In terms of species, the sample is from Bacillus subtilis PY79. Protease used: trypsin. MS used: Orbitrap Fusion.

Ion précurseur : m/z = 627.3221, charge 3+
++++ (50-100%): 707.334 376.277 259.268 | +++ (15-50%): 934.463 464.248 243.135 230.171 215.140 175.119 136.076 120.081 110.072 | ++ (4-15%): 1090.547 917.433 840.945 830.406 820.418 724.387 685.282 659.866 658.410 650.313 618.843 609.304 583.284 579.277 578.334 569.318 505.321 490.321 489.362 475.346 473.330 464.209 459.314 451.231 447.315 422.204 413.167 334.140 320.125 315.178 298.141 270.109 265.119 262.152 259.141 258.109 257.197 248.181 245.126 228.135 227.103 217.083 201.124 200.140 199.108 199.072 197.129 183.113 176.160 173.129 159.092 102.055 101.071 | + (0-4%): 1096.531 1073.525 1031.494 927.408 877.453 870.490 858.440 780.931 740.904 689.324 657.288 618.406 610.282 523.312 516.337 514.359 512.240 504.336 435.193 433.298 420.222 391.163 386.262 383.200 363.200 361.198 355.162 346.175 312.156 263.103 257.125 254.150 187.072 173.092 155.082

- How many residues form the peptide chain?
  Number of residues: 18.

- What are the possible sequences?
  LEIASEFGVNLGADTTSR, probability 99%

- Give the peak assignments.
  * 175.119 = y1 +R
* 262.152 = y2 +S
* 363.200 = y3 +T
* 464.248 = y4 +T
* 579.277 = y5 +D
* 650.313 = y6 +A
* 707.334 = y7 +G
* 820.418 = y8 +L
* 934.463 = y9 +N
* 1090.547 = y11 +GV
* 243.135 = b2 +LE
* 245.126 = y2-NH3
* 346.175 = y3-NH3
* 689.324 = y7-H2O
* 917.433 = y9-NH3
* 1073.525 = y11-NH3
* 215.140 = a2
* 334.140 = int. EFG
* 102.055 = Imm-E
* 120.081 = Imm-F

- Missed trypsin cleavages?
  No missed cleavages.

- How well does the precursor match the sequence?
  The error is +6.5 ppm, given a calculated m/z of 627.3181.